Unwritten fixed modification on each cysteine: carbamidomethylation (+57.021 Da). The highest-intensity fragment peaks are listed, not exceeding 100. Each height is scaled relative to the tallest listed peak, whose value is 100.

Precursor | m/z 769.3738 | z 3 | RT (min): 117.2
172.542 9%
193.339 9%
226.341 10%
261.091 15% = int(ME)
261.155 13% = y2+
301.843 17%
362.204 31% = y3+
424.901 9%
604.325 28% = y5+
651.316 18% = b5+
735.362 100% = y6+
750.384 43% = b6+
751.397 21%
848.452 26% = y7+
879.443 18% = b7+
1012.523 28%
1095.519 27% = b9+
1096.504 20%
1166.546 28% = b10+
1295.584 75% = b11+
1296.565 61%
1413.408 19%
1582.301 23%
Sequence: [+27.9949]-ILQHMVETDAEYIMELTNK - 0.80
Precursor neutral mass: 2305.100 Da

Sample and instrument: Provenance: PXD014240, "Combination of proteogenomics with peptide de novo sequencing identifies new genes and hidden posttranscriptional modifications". The analysed material came from Sordaria macrospora. Experimental condition: strain: R19027 (wild type); genotype: wild type; genome: PRJNA391581; material: mycelium; time: 7 days; medium: BMM liquid medium; method: trypsin digestion, pH 8. Proteolysis was carried out with trypsin.